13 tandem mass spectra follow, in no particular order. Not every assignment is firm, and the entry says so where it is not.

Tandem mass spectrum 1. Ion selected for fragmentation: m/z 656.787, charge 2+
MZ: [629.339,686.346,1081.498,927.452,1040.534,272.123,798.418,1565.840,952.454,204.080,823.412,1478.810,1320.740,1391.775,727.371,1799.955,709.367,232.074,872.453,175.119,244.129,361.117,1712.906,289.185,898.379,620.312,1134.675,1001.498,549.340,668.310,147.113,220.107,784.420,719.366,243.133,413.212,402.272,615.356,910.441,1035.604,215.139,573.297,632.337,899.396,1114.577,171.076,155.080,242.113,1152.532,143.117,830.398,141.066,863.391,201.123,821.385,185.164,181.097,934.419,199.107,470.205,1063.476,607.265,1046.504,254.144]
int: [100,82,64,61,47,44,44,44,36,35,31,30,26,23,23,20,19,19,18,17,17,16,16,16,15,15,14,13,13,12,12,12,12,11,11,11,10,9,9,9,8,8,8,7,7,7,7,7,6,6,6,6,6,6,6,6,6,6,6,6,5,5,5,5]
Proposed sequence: C(+57.02)AEENC(+71.04)FIQK [70%]; none of these [30%]
Peaks accounted for: 147.113 -> y1 +K | 709.367 -> y5 | 823.412 -> y6 +N | 952.454 -> y7 +E | 1081.498 -> y8 +E | 1152.532 -> y9 +A | 232.074 -> b2 +C(+57.02)A | 361.117 -> b3 +E | 1063.476 -> y8-H2O | 204.080 -> a2

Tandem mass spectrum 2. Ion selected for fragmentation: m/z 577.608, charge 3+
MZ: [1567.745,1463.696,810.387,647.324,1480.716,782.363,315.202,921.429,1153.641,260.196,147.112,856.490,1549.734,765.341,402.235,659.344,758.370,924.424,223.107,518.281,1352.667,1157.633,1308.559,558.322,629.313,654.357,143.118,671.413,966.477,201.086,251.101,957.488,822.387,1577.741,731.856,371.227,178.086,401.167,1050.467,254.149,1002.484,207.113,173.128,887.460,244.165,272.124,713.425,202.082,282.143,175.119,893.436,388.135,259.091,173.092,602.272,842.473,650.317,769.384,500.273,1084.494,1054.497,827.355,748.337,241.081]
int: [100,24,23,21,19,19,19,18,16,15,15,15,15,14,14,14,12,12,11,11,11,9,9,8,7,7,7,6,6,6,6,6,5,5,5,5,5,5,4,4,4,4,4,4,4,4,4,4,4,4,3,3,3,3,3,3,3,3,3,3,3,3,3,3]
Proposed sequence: YSQKEDK(+42.01)YEEEIK [85%]; none of these [15%]
Chemical formula: C76H115N17O29; Stretches of unproven order: K4-K7
Peaks accounted for: 147.112 -> y1 +K | 260.196 -> y2 +I | 518.281 -> y4 +EE | 647.324 -> y5 +E | 810.387 -> y6 +Y | 1352.667 -> y10 | 1480.716 -> y11 +Q | 1567.745 -> y12 +S | 251.101 -> b2 +YS | 921.429 -> b7 | 1084.494 -> b8 +Y | 371.227 -> y3-H2O | 500.273 -> y4-H2O | 629.313 -> y5-H2O | 1463.696 -> y11-NH3 | 731.856 -> y11-H2O 2+ | 1549.734 -> y12-H2O | 223.107 -> a2 | 893.436 -> a7 | 241.081 -> int EE-H2O | 259.091 -> int EE | 388.135 -> int EEE | 143.118 -> K(ac) immonium

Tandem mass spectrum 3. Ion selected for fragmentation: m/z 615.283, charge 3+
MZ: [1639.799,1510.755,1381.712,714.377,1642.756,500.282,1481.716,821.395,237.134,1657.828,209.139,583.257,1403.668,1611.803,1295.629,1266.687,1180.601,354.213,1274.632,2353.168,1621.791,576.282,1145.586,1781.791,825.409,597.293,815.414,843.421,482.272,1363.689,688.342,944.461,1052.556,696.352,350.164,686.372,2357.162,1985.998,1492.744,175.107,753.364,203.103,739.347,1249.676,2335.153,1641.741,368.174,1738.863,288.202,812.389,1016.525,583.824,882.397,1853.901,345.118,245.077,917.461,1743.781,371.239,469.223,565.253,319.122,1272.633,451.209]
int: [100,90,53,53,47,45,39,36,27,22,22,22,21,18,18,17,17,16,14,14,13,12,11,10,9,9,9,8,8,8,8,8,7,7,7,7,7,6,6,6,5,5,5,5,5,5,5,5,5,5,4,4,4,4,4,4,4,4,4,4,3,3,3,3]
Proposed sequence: TTC(+57.02)WDGKLE(+14.02)YPTC(+57.02)AK [30%]; TTC(+57.02)WDGK(+14.02)LEYPTC(+57.02)AK [5%]; none of these [65%]
Localization is not certain.
Peaks accounted for (best match): 576.282 -> y5 | 739.347 -> y6 +Y | 882.397 -> y7 +E(+14.02) | 1180.601 -> y10 +GKL | 1295.629 -> y11 +D | 1481.716 -> y12 +W | 1641.741 -> y13 +C(+57.02) | 203.103 -> b2 +TT | 345.118 -> b3-H2O | 175.107 -> a2

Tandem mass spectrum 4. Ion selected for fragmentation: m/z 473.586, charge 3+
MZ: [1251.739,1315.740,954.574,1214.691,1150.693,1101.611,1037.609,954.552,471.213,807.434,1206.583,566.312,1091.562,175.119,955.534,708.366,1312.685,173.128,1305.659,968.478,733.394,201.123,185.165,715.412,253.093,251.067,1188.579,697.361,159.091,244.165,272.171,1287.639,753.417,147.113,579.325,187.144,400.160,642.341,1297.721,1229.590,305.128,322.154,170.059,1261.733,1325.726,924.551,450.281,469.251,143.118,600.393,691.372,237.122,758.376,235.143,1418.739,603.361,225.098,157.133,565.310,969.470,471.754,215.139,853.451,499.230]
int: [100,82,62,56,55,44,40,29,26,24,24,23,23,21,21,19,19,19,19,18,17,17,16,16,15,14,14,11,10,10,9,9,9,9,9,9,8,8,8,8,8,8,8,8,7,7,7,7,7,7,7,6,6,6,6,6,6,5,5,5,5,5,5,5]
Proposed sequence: LVS(+27.99)HFVEEFKR [75%]; (+27.99)-LVSHFVEEFKR [15%]
Localization is not certain.
Peaks accounted for (best match): 175.119 -> y1 +R | 450.281 -> y3 +FK | 579.325 -> y4 +E | 708.366 -> y5 +E | 807.434 -> y6 +V | 1091.562 -> y8 +HF | 1206.583 -> y9 +S(+27.99) | 1305.659 -> y10 +V | 969.470 -> b8 | 1188.579 -> y9-H2O | 1287.639 -> y10-H2O | 185.165 -> a2 | 1418.739 -> parent

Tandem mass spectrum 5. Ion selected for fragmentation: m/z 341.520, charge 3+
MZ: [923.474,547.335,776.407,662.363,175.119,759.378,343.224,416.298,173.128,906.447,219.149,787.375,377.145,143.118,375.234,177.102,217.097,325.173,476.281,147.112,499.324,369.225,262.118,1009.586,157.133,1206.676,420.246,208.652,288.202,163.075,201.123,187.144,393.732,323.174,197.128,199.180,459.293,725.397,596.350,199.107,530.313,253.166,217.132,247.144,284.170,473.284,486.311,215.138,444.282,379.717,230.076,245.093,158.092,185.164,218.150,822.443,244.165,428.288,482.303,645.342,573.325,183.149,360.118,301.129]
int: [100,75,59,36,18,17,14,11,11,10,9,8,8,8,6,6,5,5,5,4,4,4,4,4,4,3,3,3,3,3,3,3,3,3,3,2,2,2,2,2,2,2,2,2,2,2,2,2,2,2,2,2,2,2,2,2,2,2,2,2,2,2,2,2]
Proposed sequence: VFNDMK(+14.02)VR [65%]; none of these [35%]
Peaks accounted for: 175.119 -> y1 +R | 416.298 -> y3 +K(+14.02)V | 208.652 -> y3 2+ | 547.335 -> y4 +M | 662.363 -> y5 +D | 776.407 -> y6 +N | 923.474 -> y7 +F | 247.144 -> b2 +VF | 158.092 -> y1-NH3 | 530.313 -> y4-NH3 | 645.342 -> y5-NH3 | 323.174 -> y5-NH3 2+ | 759.378 -> y6-NH3 | 906.447 -> y7-NH3 | 219.149 -> a2 | 230.076 -> int ND | 262.118 -> int FN | 377.145 -> int FND

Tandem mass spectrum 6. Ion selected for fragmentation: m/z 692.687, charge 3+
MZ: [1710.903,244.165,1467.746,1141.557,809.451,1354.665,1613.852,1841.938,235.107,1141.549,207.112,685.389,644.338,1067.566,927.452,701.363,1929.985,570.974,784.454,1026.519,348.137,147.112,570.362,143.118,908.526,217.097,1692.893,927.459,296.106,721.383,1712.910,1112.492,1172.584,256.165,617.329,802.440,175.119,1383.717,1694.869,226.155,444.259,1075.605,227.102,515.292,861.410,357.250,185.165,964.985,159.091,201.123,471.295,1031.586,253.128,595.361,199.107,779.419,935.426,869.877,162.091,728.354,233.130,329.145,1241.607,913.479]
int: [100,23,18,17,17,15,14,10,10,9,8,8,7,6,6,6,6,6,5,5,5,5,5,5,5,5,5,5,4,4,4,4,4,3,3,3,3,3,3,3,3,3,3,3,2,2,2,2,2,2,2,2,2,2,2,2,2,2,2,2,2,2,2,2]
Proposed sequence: FSMPGFK(+14.02)AEGPEVDVNLPK [70%]; FSMPGFKAE(+14.02)GPEVDVNLPK [15%]; none of these [15%]
Localization is not certain.
Peaks accounted for (best match): 147.112 -> y1 +K | 244.165 -> y2 +P | 357.250 -> y3 +L | 471.295 -> y4 +N | 570.362 -> y5 +V | 685.389 -> y6 +D | 784.454 -> y7 +V | 1067.566 -> y10 +GPE | 1613.852 -> y15 | 1710.903 -> y16 +P | 570.974 -> y16 3+ | 1841.938 -> y17 +M | 964.985 -> y18 2+ +S | 235.107 -> b2 +FS | 226.155 -> y2-H2O | 1692.893 -> y16-H2O | 217.097 -> b2-H2O | 348.137 -> b3-H2O | 207.112 -> a2 | 199.107 -> int PE-CO | 227.102 -> int PE | 329.145 -> int DVN | 444.259 -> int PGFK(+14.02) | 644.338 -> int PGFK(+14.02)AE

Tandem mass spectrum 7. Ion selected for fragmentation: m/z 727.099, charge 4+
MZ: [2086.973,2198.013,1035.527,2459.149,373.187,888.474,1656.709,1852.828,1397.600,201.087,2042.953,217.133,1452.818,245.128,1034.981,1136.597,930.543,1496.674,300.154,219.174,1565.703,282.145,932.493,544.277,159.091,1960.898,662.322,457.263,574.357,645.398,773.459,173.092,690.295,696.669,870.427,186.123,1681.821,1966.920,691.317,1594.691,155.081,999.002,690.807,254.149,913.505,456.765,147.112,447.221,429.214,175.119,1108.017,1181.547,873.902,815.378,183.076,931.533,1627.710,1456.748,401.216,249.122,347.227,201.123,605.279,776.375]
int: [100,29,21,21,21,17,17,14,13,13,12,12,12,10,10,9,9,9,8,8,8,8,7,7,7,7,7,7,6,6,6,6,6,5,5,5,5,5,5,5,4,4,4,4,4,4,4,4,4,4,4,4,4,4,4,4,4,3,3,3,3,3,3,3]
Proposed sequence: EAVFPFQPGSVAEVC(+57.02)ITFDQANLTVK and a calcium ion in place of two protons (+37.947 Da), position not fixed by the fragments [90%]
Peaks accounted for: 147.112 -> y1 +K | 347.227 -> y3 +TV | 574.357 -> y5 +NL | 645.398 -> y6 +A | 773.459 -> y7 +Q | 888.474 -> y8 +D | 1035.527 -> y9 +F | 1136.597 -> y10 +T | 873.902 -> y15 2+ | 2086.973 -> y19 | 1108.017 -> y20 2+ +Q | 1181.547 -> y21 2+ +F | 2459.149 -> y22 +P | 201.087 -> b2 +EA | 300.154 -> b3 +V | 447.221 -> b4 +F | 544.277 -> b5 +P | 1397.600 -> b13 | 1496.674 -> b14 +V | 1656.709 -> b15 +C(+57.02) | 1034.981 -> y19-H2O 2+ | 2198.013 -> y20-NH3 | 183.076 -> b2-H2O | 282.145 -> b3-H2O | 429.214 -> b4-H2O | 1852.828 -> b17-H2O | 173.092 -> a2 | 155.081 -> int PG | 201.123 -> int TV | 217.133 -> int FP-CO | 245.128 -> int FP | 249.122 -> int TF | 373.187 -> int PFQ

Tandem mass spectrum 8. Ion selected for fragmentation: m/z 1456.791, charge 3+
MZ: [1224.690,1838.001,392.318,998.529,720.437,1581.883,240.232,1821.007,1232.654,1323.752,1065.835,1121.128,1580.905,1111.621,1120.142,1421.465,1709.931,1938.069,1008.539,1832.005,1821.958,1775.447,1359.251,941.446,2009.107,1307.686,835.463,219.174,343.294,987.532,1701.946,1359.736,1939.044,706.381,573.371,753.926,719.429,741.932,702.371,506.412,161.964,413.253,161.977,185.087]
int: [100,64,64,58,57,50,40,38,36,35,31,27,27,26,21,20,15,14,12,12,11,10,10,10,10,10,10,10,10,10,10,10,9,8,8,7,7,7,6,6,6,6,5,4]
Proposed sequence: LVSYSGVLFFLKQQSQFLC(+57.02)LAVQEGSLVLLYDFGAGLKK isolated at M+2 [85%]; none of these [15%]
Chemical formula: C206H321N47O55S; Stretches of unproven order: L1-V7, L8-Q13, Q14-V22, G25-L27, G34-K39
Peaks accounted for: 573.371 -> y6 | 720.437 -> y7 +F | 835.463 -> y8 +D | 998.529 -> y9 +Y | 1111.621 -> y10 +L | 1224.690 -> y11 +L | 1323.752 -> y12 +V | 1580.905 -> y15 +GSL | 1709.931 -> y16 +E | 1838.001 -> y17 +Q | 706.381 -> b7 | 741.932 -> b13 2+ | 753.926 -> y14-NH3 2+ | 1821.007 -> y17-NH3 | 1821.958 -> y32-H2O 2+

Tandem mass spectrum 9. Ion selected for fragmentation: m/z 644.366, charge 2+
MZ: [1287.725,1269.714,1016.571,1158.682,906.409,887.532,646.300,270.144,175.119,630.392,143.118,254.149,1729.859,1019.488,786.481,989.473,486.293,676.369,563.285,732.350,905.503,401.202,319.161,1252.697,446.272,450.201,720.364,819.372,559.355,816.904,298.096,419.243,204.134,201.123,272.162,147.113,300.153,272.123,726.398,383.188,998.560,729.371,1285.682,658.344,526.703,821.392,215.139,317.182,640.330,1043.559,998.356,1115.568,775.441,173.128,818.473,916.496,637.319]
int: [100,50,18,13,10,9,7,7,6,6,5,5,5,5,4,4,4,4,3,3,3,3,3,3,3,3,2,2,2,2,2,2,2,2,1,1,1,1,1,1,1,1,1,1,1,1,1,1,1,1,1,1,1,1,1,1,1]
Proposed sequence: EK(+42.01)TEKALSLAR [30%]; none of these [70%]
Peaks accounted for: 175.119 -> y1 +R | 446.272 -> y4 +SLA | 559.355 -> y5 +L | 630.392 -> y6 +A | 887.532 -> y8 +EK | 1158.682 -> y10 +K(+42.01)T | 300.153 -> b2 +EK(+42.01) | 401.202 -> b3 +T | 658.344 -> b5 +EK | 729.371 -> b6 +A | 383.188 -> b3-H2O | 640.330 -> b5-H2O | 272.162 -> a2 | 1287.725 -> parent | 143.118 -> K(ac) immonium

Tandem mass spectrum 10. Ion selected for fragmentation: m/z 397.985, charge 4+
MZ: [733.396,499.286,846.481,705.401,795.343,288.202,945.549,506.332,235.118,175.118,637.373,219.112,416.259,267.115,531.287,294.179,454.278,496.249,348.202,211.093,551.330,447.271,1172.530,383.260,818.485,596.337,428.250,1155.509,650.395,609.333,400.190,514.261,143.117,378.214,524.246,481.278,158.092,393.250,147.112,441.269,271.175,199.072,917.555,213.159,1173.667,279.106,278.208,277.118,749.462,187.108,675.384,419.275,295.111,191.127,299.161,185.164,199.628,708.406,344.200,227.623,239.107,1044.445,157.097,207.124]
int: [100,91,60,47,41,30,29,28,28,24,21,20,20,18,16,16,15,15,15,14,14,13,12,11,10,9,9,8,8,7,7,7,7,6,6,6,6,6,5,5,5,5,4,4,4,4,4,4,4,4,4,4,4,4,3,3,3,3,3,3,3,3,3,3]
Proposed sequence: AGK(+14.02)LDPHLVLDQLR [75%]; AGKLD(+14.02)PHLVLDQLR [10%]; none of these [15%]
Localization is not certain.
Peaks accounted for (best match): 175.118 -> y1 +R | 288.202 -> y2 +L | 416.259 -> y3 +Q | 531.287 -> y4 +D | 271.175 -> b3 +AGK(+14.02) | 499.286 -> b5 +LD | 596.337 -> b6 +P | 733.396 -> b7 +H | 846.481 -> b8 +L | 945.549 -> b9 +V | 1173.667 -> b11 +LD | 158.092 -> y1-NH3 | 514.261 -> y4-NH3 | 481.278 -> b5-H2O | 705.401 -> a7 | 818.485 -> a8 | 917.555 -> a9 | 185.164 -> int LV-CO | 207.124 -> int PH-CO | 213.159 -> int LV | 235.118 -> int PH | 348.202 -> int PHL | 428.250 -> int GK(+14.02)LD | 441.269 -> int LVLD | 447.271 -> int PHLV | 675.384 -> int PHLVLD

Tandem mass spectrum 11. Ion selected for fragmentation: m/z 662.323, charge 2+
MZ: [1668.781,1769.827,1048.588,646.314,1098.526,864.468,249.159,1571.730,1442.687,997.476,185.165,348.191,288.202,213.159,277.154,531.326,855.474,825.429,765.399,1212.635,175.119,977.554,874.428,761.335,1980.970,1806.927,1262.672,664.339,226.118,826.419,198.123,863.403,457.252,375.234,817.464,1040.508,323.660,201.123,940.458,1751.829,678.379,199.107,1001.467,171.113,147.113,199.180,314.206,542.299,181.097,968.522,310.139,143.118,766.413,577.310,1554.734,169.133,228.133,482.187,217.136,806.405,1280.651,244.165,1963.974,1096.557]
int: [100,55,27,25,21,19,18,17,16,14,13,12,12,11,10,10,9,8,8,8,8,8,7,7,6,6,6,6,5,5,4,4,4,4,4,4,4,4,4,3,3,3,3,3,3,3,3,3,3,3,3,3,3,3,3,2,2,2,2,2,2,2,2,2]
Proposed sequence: (+26.02)-QATGDYMGVSLR [85%]; none of these [15%]
Stretches of unproven order: Q1-A2, Y6-M7, G8-V9
Peaks accounted for: 175.119 -> y1 +R | 288.202 -> y2 +L | 375.234 -> y3 +S | 531.326 -> y5 +GV | 825.429 -> y7 +YM | 940.458 -> y8 +D | 997.476 -> y9 +G | 1098.526 -> y10 +T | 226.118 -> b2 +(+26.02)-QA | 310.139 -> b3-NH3 | 482.187 -> b5-NH3 | 198.123 -> a2

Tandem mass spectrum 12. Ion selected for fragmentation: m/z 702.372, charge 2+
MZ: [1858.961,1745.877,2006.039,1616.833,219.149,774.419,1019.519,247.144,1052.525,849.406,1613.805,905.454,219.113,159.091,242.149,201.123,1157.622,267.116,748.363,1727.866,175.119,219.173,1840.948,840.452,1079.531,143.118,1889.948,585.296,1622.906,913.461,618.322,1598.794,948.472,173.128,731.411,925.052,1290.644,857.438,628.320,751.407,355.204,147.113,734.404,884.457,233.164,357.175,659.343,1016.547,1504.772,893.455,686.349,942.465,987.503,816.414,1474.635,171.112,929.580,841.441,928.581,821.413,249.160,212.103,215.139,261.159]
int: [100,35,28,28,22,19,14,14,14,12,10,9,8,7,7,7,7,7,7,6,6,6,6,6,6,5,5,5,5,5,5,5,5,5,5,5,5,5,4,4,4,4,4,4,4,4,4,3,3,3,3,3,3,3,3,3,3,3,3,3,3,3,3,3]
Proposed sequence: IRDAVTYTEHAK [90%]
Chemical formula: C61H98N18O20; Stretches of unproven order: R2-D3, T8-E9, H10-A11
Peaks accounted for: 147.113 -> y1 +K | 355.204 -> y3 +HA | 585.296 -> y5 +TE | 748.363 -> y6 +Y | 849.406 -> y7 +T | 948.472 -> y8 +V | 1019.519 -> y9 +A | 1290.644 -> y11 +RD | 201.123 -> y2-NH3

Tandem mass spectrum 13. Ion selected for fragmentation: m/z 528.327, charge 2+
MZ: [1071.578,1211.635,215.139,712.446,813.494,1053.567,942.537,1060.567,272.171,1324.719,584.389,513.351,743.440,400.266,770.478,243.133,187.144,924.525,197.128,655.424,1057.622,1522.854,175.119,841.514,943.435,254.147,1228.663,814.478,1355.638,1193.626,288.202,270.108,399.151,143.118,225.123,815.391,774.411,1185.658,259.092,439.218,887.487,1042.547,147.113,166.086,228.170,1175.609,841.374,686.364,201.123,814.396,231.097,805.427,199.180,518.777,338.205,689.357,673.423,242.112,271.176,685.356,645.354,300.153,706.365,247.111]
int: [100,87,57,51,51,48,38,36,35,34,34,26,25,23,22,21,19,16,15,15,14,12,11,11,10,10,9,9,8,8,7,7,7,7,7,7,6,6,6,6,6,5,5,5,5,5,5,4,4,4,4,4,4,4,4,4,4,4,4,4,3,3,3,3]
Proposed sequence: TIAPALVSK(+27.99)K [35%]; none of these [65%]
Peaks accounted for: 147.113 -> y1 +K | 673.423 -> y6 | 770.478 -> y7 +P | 841.514 -> y8 +A | 215.139 -> b2 +TI | 197.128 -> b2-H2O | 187.144 -> a2

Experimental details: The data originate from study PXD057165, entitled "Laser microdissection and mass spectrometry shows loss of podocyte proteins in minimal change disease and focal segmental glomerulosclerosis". Organism(s): Homo sapiens. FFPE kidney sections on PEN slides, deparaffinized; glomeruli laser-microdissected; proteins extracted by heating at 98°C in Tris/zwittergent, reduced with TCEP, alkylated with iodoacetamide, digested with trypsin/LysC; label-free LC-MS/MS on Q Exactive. Conditions of this sample: material: kidney glomeruli (laser-microdissected, FFPE biopsy); clinical group: membranous nephropathy. Peptides were generated by digestion with trypsin. Recorded on Q Exactive.